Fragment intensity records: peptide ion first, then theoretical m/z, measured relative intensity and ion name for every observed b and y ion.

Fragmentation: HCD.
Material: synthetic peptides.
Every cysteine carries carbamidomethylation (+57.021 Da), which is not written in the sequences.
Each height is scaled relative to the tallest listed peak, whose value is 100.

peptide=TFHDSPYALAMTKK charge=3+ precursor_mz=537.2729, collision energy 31
578.333=100.0 "y5"
919.394=55.0 "b8"
691.417=49.0 "y6"
762.454=44.0 "y7"
507.296=43.0 "y4"
588.241=34.0 "b5"
848.357=32.0 "b7"
681.348=29.0 "y12²⁺"
343.151=21.0 "b6²⁺"
460.201=20.0 "b8²⁺"
147.113=19.0 "y1"
376.255=19.0 "y3"
346.212=18.0 "y6²⁺"
685.294=16.0 "b6"
275.208=13.0 "y2"
289.670=12.0 "y5²⁺"
386.182=9.0 "b3"
381.731=8.0 "y7²⁺"
424.682=7.0 "b7²⁺"
511.789=7.0 "y9²⁺"
1032.479=7.0 "b9"
501.209=6.0 "b4"
516.743=5.0 "b9²⁺"
612.818=5.0 "y11²⁺"
925.518=5.0 "y8"
1109.602=5.0 "y10"
249.123=4.0 "b2"
294.624=2.0 "b5²⁺"
1022.570=2.0 "y9"
1103.516=2.0 "b10"

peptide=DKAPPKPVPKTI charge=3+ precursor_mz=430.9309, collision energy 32
458.297=100.0 "y4"
654.419=24.0 "y6"
488.813=23.0 "y9²⁺"
315.166=22.0 "b3"
327.713=22.0 "y6²⁺"
440.287=19.0 "y8²⁺"
412.219=18.0 "b4"
244.129=17.0 "b2"
233.150=16.0 "y2"
132.102=11.0 "y1"
509.272=8.0 "b5"
524.332=8.0 "y10²⁺"
361.245=7.0 "y3"
557.366=7.0 "y5"
879.566=7.0 "y8"
637.367=4.0 "b6"
367.713=2.0 "b7²⁺"
417.248=2.0 "b8²⁺"
782.513=2.0 "y7"
391.760=1.0 "y7²⁺"
580.345=1.0 "b11²⁺"
833.488=1.0 "b8"

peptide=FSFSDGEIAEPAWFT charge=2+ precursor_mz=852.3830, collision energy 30
267.134=100.0 "y2"
621.303=69.0 "y5"
1083.463=23.0 "b10"
1251.553=20.0 "b12"
770.299=17.0 "b7"
235.108=15.0 "b2"
453.213=15.0 "y3"
883.383=15.0 "b8"
120.066=10.0 "y1"
584.235=10.0 "b5"
954.420=10.0 "b9"
750.346=7.0 "y6"
1437.632=5.0 "b13"
469.208=4.0 "b4"
641.257=3.0 "b6"
382.176=2.0 "b3"
1180.516=2.0 "b11"

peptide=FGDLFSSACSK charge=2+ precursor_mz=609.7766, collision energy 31
320.124=100.0 "b3"
786.345=90.0 "y7"
639.277=87.0 "y6"
1071.478=24.0 "y10"
552.245=22.0 "y5"
899.429=20.0 "y8"
1014.456=19.0 "y9"
394.175=17.0 "y3"
205.097=16.0 "b2"
465.213=12.0 "y4"
433.208=10.0 "b4"
234.145=7.0 "y2"
147.113=3.0 "y1"
580.277=3.0 "b5"

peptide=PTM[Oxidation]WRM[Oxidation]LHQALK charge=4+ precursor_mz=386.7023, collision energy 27
482.916=100.0 "y11³⁺"
147.113=75.8 "y1"
405.192=58.1 "b9³⁺"
543.255=46.8 "b8²⁺"
459.293=37.1 "y4"
428.871=33.9 "b10³⁺"
331.234=32.3 "y3"
260.197=25.8 "y2"
599.829=24.2 "y9²⁺"
449.234=21.0 "y10³⁺"
607.284=19.4 "b9²⁺"
642.802=17.7 "b10²⁺"
596.352=12.9 "y5"
298.679=11.3 "y5²⁺"
418.183=11.3 "b6²⁺"
199.108=9.7 "b2"
362.505=9.7 "b8³⁺"
474.725=8.1 "b7²⁺"
506.790=8.1 "y8²⁺"
230.150=6.5 "y4²⁺"
344.665=6.5 "b5²⁺"
400.222=6.5 "y9³⁺"
673.347=6.5 "y10²⁺"
948.443=4.8 "b7"
346.143=3.2 "b3"
466.565=3.2 "b11³⁺"
856.471=1.6 "y7"

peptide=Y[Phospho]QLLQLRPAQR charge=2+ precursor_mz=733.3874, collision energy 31
471.267=100.0 "y4"
434.759=97.0 "y7²⁺"
547.843=72.0 "y9²⁺"
491.301=71.0 "y8²⁺"
995.507=61.0 "b7"
372.096=57.0 "b2"
175.119=50.0 "y1"
485.180=35.0 "b3"
627.369=30.0 "y5"
1291.656=28.0 "b10"
740.453=24.0 "y6"
611.873=15.0 "y10²⁺"
598.264=14.0 "b4"
370.730=12.0 "y6²⁺"
303.178=10.0 "y2"
726.322=9.0 "b5"
839.406=9.0 "b6"
868.511=8.0 "y7"
1163.597=8.0 "b9"
981.595=2.0 "y8"
1094.679=2.0 "y9"
374.215=1.0 "y3"